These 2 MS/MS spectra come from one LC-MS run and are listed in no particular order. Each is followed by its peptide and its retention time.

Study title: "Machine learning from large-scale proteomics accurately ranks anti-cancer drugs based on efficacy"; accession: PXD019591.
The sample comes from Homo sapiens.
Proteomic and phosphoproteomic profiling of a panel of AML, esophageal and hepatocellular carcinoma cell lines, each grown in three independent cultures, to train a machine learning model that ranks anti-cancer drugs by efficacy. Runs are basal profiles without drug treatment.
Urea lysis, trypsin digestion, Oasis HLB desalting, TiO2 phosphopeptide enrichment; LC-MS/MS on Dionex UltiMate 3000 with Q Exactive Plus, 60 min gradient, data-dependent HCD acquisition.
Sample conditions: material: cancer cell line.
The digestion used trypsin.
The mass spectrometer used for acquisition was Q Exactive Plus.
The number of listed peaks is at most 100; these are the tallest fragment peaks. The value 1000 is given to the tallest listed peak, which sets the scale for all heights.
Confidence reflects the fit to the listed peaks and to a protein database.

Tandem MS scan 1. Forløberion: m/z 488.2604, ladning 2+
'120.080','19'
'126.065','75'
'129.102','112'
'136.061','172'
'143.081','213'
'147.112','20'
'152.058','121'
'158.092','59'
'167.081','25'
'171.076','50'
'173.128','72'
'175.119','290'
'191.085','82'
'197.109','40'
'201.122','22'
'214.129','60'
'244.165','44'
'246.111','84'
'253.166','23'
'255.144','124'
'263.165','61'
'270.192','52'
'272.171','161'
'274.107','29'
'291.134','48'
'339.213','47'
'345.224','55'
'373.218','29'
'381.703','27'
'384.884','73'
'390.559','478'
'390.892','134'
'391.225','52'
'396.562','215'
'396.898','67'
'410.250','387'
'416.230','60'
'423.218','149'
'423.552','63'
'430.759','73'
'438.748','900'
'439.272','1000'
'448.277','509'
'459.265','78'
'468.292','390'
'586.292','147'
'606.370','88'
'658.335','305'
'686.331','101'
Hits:
- GRIT(ph)PVPR 0.98
Fragment assignments:
158.092 y1-NH3
175.119 y1
214.129 b2
255.144 y2-NH3
272.171 y2
410.250 b4-H3PO4
439.272 precursor-H3PO4²⁺
468.292 y4
606.370 b6-H3PO4
686.331 b6-H2O
Retention time: 28.6 min

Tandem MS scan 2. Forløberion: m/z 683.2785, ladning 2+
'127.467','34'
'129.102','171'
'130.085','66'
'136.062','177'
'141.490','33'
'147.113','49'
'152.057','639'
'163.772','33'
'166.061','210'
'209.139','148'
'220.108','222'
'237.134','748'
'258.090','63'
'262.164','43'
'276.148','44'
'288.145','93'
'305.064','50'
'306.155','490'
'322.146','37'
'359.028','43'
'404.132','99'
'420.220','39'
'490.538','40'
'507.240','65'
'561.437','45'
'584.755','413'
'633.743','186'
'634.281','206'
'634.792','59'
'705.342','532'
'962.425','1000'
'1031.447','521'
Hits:
- VHS(ph)PC(cam)PTSGSEK 0.99
Fragment assignments:
129.102 y1-H2O
130.085 y1-NH3
147.113 y1
209.139 a2
237.134 b2
258.090 internal-PC(cam)
305.064 internal-HS(ph)
306.155 b3-H3PO4
404.132 b3
507.240 y5
584.755 y11-H3PO4²⁺
633.743 y11²⁺
705.342 y7
962.425 y9
1031.447 y10-H3PO4
Retention time: 19.3 min